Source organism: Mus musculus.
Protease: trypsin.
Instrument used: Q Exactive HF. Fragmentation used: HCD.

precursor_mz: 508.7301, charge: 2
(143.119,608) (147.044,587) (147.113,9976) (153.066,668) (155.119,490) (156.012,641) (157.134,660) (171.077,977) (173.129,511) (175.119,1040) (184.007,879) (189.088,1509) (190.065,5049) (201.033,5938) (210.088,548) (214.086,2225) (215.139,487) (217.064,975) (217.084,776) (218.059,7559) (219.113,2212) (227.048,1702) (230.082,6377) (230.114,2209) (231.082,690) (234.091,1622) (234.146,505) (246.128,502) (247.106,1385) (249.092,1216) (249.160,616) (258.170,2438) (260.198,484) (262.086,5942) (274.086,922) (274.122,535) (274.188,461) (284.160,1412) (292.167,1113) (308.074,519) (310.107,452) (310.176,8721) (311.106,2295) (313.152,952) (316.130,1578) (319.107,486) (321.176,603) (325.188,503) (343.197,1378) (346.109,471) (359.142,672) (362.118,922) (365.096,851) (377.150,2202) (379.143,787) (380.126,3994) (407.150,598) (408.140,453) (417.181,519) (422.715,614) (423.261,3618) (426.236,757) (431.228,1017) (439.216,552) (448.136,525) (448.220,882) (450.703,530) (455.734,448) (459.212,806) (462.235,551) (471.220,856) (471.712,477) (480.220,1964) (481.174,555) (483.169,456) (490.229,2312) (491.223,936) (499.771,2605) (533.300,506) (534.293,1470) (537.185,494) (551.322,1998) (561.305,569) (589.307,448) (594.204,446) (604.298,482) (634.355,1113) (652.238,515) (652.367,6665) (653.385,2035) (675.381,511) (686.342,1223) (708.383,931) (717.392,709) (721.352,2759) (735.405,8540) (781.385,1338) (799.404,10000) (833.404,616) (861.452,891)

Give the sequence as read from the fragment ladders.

A neutral mass of 1015.446 Da follows from the precursor at m/z 508.7301 with charge 2+.

y ladder from the C-terminus, baseline water + proton = 19.018:
y1 147.113: +128.095 = K
y2 310.176: +163.063 = Y
y3 423.261: +113.085 = L/I
y4 551.322: +128.061 = Q
y5 652.367: +101.045 = T
y6 799.404: +147.037 = M(+15.99)
Last y ion to whole peptide (MH+): 217.05 = tentatively C(+57.02) + G, order unknown

Reading the b ions from the N-terminus, with a proton (1.007) as the start:
b2 218.059: +217.052 = tentatively C(+57.02) + G, order unknown
b3 365.096: +147.037 = M(+15.99)
b5 594.204: +229.108 = tentatively Q + T, order unknown
From the final b ion to the whole peptide (MH+ minus water): 404.24 = an unassigned stretch

Reading, N- to C-terminus: [gap 217.052]M[Oxidation]TQLYK (unresolved stretches are given as masses). Read L as L or I.

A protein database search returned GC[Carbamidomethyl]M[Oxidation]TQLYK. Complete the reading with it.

GC[Carbamidomethyl] accounts for the 217.052 gap (calc. 217.052).
Total: 1015.447 Da calculated, 1015.446 Da from the precursor.

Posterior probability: 99%
Ions assigned: 147.113: y1, 190.065: a2, 218.059: b2, 292.167: y2-H2O, 310.176: y2, 325.188: internal-TQL-H2O, 343.197: internal-TQL, 359.142: internal-M[Oxidation]TQ-H2O, 365.096: b3, 377.150: internal-M[Oxidation]TQ, 423.261: y3, 448.136: b4-H2O, 448.220: y7-CH4SO++, 471.220: y7-H2O++, 471.712: y7-NH3++, 480.220: y7++, 534.293: y4-NH3, 551.322: y4, 594.204: b5, 634.355: y5-H2O, 652.367: y5, 735.405: y6-CH4SO, 781.385: y6-H2O, 799.404: y6